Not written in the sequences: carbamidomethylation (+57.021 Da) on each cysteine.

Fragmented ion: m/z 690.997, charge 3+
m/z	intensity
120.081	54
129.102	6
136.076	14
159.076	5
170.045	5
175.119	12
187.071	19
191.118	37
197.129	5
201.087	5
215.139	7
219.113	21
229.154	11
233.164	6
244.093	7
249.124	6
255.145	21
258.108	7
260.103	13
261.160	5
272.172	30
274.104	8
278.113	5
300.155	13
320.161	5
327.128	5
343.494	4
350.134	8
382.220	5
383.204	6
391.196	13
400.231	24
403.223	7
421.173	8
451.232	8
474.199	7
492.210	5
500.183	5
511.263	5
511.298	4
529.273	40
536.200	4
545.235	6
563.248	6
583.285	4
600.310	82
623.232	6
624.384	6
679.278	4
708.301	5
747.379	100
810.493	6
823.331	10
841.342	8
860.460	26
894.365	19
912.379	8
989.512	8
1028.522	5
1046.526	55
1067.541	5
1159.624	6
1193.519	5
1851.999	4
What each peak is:
120.08,Imm-F
136.08,Imm-Y
159.08,internal TG
175.12,y1
187.07,internal DA
191.12,a2
201.09,internal AE
219.11,b2
233.16,internal LF-CO
244.09,internal GDA
249.12,internal FT
255.15,y2-NH3
258.11,internal EQ
261.16,internal LF
272.17,y2
274.10,internal TGD
300.16,internal DAI
320.16,b3
350.13,internal DAY
382.22,y3-H2O
383.20,y3-NH3
400.23,y3
421.17,internal FTGD
474.20,b5-H2O
492.21,b5
511.26,y4-H2O
529.27,y4
545.24,b6-H2O
563.25,b6
583.29,y5-NH3
600.31,y5
708.30,b7-H2O
747.38,y6
823.33,b8-H2O
841.34,b8
860.46,y7
894.37,b9-H2O
912.38,b9
989.51,y8
1028.52,y9-H2O
1046.53,y9
1193.52,b12-H2O
Call: AFTGDAYDAIGELFAEQPR, 0.99
Chemical formula: C93H135N23O31
Monoisotopic mass: 2069.9694 Da
Explained intensity: 84%
Species: Homo sapiens
Precursor neutral mass: 2069.969 Da
Stretches of unproven order: A1-F2, G4-D5, Y7-D8

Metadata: Biological source: Homo sapiens. The sample: clinical group: histologically normal; time: adult; material: monocytes; extract: basic reversed-phase peptide fractionation; method: basic reversed-phase fractionation, LTQ Orbitrap Elite; fraction: 25. Fragmentation | HCD.